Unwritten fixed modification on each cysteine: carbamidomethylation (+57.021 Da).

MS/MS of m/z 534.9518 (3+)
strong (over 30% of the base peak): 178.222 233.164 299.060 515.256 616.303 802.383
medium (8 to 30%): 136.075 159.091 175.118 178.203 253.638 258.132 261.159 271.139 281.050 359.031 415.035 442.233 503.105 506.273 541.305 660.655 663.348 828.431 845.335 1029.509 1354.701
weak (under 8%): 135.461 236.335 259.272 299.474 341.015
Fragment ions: 159.091 immonium W | 175.118 y1 | 233.164 a2 | 258.132 y4^2+ | 261.159 b2 | 515.256 y4 | 541.305 int AK(gg)QV | 616.303 y5 | 802.383 y6 | 1029.509 y8
Leading candidate: FLAK(gg)QVWTPQDR
Match confidence: near certain
Elemental formula: C73H111N21O20
Precursor mass error: +1.3 ppm
Matched intensity: 50%
Cleavages seen: 6 of 11
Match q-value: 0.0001
Source protein: Midasin (MDN1, Q9NU22)
Organism: Homo sapiens
Observed mass: 1601.834 Da

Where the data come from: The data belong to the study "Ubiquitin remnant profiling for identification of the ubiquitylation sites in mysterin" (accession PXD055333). Sample source (organism): Homo sapiens. The sample: strain: HEK293T; material: cells; genotype: mysterin RING finger and ATPase mutant (H4014N/K2426A/K2775A) overexpression; extract: K-ε-GG ubiquitin remnant peptide enrichment. Proteolytic enzyme: trypsin. Tandem mass spectra were obtained on Orbitrap Fusion Lumos by means of HCD fragmentation.